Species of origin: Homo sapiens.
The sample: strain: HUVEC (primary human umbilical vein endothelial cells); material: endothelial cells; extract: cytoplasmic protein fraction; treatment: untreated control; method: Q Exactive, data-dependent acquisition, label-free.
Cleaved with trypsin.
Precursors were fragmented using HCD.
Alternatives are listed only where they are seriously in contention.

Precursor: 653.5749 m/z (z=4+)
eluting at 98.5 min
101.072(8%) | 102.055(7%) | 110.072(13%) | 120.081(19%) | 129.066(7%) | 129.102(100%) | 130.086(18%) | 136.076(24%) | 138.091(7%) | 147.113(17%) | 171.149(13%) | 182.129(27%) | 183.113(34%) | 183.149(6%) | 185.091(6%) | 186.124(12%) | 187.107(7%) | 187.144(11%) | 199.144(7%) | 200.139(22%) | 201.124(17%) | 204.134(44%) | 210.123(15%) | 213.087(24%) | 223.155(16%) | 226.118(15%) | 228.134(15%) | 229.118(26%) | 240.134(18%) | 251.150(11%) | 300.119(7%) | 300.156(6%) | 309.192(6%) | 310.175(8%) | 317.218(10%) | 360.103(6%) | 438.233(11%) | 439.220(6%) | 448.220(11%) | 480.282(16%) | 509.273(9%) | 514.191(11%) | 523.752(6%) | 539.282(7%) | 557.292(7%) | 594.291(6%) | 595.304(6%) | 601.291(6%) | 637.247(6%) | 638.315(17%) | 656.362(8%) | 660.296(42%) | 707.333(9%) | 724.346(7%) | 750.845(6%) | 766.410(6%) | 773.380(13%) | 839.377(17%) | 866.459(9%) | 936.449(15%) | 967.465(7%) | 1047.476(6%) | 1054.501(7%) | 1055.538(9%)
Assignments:
  147.113 y(1) +K
  204.134 y(2) +G
  317.218 y(3) +L
  480.282 y(4) +Y
  595.304 y(5) +D
  724.346 y(6) +E
  839.377 y(7) +D
  967.465 y(8) +K
  1054.501 y(9) +S
  601.291 y(10) 2+ +F
  707.333 y(12) 2+ +PD
  750.845 y(13) 2+ +S
  228.134 b(2) +QV
  129.102 y(1)-H2O
  130.086 y(1)-NH3
  186.124 y(2)-H2O
  187.107 y(2)-NH3
  210.123 b(2)-H2O
  309.192 b(3)-H2O
  310.175 b(3)-NH3
  438.233 b(4)-H2O
  439.220 b(4)-NH3
  509.273 b(5)-H2O
  638.315 b(6)-H2O
  766.410 b(7)-H2O
  866.459 b(8)-NH3
  101.072 a(1)
  200.139 a(2)
  300.119 internal SPD
  300.156 internal VEA
  360.103 internal DED
  102.055 E immonium
  120.081 F immonium
  136.076 Y immonium
Call: QVVEAEKVVESPDFSKDEDYLGK 99%
Modifications: none | Chemical formula: C115H179N27O42 | Monoisotopic mass: 2610.2701 Da | Explained intensity: 55% | Organism: Homo sapiens